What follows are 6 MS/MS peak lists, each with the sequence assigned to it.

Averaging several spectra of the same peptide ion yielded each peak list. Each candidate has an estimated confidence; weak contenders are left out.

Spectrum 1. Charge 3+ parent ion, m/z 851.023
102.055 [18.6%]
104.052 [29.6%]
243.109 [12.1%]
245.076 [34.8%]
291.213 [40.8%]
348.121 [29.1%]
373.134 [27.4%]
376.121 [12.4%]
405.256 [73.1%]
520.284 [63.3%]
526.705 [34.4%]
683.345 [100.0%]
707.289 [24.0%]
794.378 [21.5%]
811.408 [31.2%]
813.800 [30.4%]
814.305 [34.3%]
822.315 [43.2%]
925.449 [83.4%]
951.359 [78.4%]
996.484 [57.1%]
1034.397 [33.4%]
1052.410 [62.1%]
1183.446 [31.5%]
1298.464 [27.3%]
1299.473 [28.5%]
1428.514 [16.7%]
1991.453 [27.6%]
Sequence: (itraq4)-SSNC(cam)NDETMDEQANQYDNK(itraq4)
Confidence: firm
Peak assignments:
ion	m/z
imm(E)	102.06
imm(M)	104.05
internal NQ	243.11
internal DE	245.08
y1	291.21
internal TMD	348.12
internal DEQ	373.13
internal MDE	376.12
y2	405.26
y3	520.28
y4	683.35
b5	707.29
y5-NH3	794.38
y5	811.41
b6	822.32
y6	925.45
b7	951.36
y7	996.48
b8-H2O	1034.40
b8	1052.41
b9	1183.45
b10	1298.46
b10 M+1	1299.47

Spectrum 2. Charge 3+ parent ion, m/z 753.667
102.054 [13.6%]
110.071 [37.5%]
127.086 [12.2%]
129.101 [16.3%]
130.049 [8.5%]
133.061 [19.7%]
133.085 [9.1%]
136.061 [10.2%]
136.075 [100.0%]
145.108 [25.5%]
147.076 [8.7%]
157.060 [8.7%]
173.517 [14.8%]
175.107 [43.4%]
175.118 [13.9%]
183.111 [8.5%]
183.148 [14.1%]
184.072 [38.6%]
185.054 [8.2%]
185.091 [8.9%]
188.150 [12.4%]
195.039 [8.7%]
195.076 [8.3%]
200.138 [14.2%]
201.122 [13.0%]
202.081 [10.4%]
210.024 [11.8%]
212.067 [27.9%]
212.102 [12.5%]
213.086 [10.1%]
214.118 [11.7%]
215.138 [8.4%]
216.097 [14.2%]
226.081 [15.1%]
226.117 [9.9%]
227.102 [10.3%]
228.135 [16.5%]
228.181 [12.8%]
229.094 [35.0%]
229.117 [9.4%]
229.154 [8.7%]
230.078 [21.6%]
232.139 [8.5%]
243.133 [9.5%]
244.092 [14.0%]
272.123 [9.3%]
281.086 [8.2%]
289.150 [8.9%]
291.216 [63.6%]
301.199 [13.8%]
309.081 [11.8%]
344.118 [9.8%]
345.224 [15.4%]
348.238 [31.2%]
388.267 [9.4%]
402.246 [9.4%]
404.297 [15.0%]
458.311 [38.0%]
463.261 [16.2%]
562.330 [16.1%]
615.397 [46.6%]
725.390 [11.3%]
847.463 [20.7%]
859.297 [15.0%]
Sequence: (itraq4)-SMS(ph)VDDFVNNNSYVDGK(itraq4)
Confidence: good
Peak assignments:
ion	m/z
imm(Y)	136.08
whole tag	145.11
b1	232.14
internal VDG	272.12
y1	291.22
y2	348.24
y3	463.26
y4	562.33
y5	725.39
b6	859.30

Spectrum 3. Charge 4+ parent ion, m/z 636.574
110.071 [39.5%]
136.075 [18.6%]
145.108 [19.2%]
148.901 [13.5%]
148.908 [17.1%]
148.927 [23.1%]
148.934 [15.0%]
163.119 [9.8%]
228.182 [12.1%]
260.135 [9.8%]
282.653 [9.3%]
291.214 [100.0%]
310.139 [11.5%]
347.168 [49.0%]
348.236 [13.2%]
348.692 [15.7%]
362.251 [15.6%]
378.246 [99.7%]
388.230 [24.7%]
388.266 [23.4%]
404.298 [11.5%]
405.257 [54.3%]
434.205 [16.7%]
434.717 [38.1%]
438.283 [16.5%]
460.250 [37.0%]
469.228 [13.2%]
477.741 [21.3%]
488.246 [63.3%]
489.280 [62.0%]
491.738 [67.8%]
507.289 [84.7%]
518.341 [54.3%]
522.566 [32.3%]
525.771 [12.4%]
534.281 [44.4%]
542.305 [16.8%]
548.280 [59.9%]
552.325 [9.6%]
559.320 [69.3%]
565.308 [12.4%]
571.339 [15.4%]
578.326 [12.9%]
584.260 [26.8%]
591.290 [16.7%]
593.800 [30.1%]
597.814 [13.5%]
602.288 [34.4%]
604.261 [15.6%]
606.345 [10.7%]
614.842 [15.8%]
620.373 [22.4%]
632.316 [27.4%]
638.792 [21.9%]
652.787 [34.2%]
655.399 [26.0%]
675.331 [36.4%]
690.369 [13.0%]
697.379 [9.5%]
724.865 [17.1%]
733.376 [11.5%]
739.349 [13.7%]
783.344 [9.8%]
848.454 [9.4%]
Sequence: (itraq4)-SDIVHGDNIVYSNNSEHLNK(itraq4)
Confidence: firm
Peak assignments:
ion	m/z
imm(H)	110.07
imm(Y)	136.08
whole tag	145.11
y1	291.21
b2	347.17
b5++	348.69
y2-NH3	388.23
y2	405.26
b7++	434.72
b3	460.25
b8++	491.74
y3	518.34
b9++	548.28
b4	559.32
y9++	593.80
b10++	597.81
prec-NH3++++	632.32
y4	655.40
y10++	675.33
y11++	724.87

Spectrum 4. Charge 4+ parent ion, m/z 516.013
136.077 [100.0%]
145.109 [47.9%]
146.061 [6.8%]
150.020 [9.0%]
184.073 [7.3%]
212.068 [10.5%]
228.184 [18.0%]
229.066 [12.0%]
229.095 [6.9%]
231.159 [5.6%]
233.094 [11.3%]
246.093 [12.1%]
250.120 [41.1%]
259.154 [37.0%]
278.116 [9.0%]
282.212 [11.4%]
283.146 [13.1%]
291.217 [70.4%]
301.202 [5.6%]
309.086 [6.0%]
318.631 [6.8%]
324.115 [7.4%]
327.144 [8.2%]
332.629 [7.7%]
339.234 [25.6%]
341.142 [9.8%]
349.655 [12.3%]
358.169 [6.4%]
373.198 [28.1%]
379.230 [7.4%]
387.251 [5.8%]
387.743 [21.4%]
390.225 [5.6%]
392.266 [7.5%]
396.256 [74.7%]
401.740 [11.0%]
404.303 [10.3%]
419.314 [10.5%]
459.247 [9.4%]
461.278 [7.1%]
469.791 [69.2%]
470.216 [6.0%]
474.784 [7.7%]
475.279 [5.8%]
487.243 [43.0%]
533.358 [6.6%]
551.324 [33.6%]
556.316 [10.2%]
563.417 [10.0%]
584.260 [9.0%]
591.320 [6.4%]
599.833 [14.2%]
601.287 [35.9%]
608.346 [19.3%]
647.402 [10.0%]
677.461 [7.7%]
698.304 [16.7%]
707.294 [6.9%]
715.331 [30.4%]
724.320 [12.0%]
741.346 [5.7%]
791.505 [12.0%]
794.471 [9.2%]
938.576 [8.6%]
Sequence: (itraq4)-NNNNNMNYFNNK(itraq4)K(itraq4)
Confidence: firm
Peak assignments:
ion	m/z
imm(Y)	136.08
whole tag	145.11
internal NN	229.10
a1	231.16
internal NM	246.09
internal NY-CO	250.12
b1	259.15
internal NY	278.12
y2++	282.21
y1	291.22
y3++	339.23
b2	373.20
internal NK(itraq4)	387.25
y4-NH3++	387.74
y4++	396.26
a3	459.25
y5-NH3++	461.28
y5++	469.79
b3-NH3	470.22
b3	487.24
y6++	551.32
y2	563.42
b4-NH3	584.26
y7-NH3++	599.83
b4	601.29
y7++	608.35
y3	677.46
b5-NH3	698.30
b5	715.33
y4	791.51
y5	938.58

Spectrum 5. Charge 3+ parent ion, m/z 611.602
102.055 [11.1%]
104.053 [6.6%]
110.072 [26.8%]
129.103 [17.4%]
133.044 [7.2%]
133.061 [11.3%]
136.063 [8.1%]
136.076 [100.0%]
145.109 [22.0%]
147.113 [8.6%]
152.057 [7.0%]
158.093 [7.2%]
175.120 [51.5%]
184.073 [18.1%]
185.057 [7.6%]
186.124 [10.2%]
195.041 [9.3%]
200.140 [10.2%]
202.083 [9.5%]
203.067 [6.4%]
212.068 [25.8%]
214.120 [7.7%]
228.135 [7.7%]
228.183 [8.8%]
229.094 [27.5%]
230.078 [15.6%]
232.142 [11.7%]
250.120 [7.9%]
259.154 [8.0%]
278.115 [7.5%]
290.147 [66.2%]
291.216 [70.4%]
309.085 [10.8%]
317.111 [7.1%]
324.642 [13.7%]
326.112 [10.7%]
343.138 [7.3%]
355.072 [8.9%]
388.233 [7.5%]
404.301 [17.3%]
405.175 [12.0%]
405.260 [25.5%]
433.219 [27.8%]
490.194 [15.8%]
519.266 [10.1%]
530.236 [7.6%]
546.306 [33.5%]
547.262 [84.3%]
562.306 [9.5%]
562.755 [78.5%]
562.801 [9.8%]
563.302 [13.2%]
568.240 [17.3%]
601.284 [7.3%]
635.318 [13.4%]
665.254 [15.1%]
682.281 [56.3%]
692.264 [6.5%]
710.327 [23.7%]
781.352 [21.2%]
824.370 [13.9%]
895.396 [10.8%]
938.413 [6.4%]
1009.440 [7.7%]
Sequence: (itraq4)-SSNNYNNNVNYDDR
Confidence: firm
Peak assignments:
ion	m/z
imm(Y)	136.08
whole tag	145.11
y1-NH3	158.09
y1	175.12
internal SN-H2O	184.07
internal NV-CO	186.12
internal SN	202.08
internal NV	214.12
internal NN	229.09
b1	232.14
internal NY-CO	250.12
internal NY	278.12
y2	290.15
internal NNN	343.14
y3	405.18
b3	433.22
a4	519.27
b4-NH3	530.24
b4	547.26
y4	568.24
y5-NH3	665.25
y5	682.28
b5	710.33
y6	781.35
b6	824.37
y7	895.40
b7	938.41
y8	1009.44

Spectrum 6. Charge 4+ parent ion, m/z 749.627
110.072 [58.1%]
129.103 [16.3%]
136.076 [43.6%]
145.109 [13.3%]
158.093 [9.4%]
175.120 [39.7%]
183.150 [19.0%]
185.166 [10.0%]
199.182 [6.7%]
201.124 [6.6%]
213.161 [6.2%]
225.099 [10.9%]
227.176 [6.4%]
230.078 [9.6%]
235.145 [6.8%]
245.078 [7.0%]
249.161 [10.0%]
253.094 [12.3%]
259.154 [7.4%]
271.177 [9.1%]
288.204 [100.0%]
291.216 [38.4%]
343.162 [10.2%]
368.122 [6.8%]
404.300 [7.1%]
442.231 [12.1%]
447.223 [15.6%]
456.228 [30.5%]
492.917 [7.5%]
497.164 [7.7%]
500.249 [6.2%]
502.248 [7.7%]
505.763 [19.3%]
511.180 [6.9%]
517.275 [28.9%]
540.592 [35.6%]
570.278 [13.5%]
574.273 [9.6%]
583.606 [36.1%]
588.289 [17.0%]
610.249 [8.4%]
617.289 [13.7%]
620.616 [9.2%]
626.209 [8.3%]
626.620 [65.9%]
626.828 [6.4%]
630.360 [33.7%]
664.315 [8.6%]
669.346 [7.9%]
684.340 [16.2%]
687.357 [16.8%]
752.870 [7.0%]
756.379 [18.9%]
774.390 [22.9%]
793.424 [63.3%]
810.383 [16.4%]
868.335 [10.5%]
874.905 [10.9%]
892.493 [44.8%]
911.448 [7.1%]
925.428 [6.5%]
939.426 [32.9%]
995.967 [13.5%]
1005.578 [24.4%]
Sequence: (itraq4)-NNNTVSHVIEDHDEEILVYLNDIR
Confidence: firm
Peak assignments:
ion	m/z
imm(H)	110.07
imm(Y)	136.08
whole tag	145.11
y1-NH3	158.09
y1	175.12
internal VI-CO	185.17
internal IL-CO	199.18
internal TV	201.12
internal VI	213.16
internal SH	225.10
internal IL	227.18
internal ND	230.08
internal ED	245.08
internal DH	253.09
b1	259.15
y2-NH3	271.18
y2	288.20
internal LND	343.16
internal DHD	368.12
b7-H2O++	447.22
b7++	456.23
internal EDHD	497.16
y4-NH3	500.25
b12+++	502.25
b8++	505.76
internal HDEE	511.18
y4	517.28
b13+++	540.59
b4-H2O	570.28
b14+++	583.61
b4	588.29
b15+++	626.62
b10++	626.83
y5	630.36
b16+++	664.32
b5-H2O	669.35
b11++	684.34
b5	687.36
b12++	752.87
b6-H2O	756.38
b6	774.39
y6	793.42
b13++	810.38
b14++	874.91
y7	892.49
b7	911.45
b15++	939.43
b16++	995.97
y8	1005.58

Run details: The origin of the sample is Plasmodium falciparum. Acquired with HCD fragmentation.